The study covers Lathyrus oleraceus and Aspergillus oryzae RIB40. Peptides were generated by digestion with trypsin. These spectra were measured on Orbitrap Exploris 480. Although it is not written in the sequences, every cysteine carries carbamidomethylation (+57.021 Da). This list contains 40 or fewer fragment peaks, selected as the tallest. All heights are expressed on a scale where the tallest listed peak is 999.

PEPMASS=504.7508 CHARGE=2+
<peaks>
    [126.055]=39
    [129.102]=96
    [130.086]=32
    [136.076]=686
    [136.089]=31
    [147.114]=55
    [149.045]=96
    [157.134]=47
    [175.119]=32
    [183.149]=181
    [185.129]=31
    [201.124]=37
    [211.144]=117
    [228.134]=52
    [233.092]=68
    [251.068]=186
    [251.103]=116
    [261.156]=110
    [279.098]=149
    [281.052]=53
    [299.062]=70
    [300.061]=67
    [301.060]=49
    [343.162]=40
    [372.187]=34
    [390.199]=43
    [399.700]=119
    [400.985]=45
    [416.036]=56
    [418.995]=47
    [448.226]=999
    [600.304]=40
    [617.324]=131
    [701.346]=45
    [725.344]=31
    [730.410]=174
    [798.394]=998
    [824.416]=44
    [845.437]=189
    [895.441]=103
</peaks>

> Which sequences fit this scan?
YDLNLENK, firm

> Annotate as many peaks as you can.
[(147.114, "y1"), (261.156, "y2"), (390.199, "y3"), (617.324, "y5"), (730.410, "y6"), (845.437, "y7"), (279.098, "b2"), (129.102, "y1-H2O"), (130.086, "y1-NH3"), (372.187, "y3-H2O"), (600.304, "y5-NH3"), (251.103, "a2"), (343.162, "internal-DLN"), (136.076, "immonium Y")]

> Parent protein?
DNA, SC111 (AO090701000579, Q2U842, Aspergillus oryzae), residues 480 to 487.

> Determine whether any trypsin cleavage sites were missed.
Count: 0.

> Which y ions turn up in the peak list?
y1, y2, y3, y5, y6 and y7.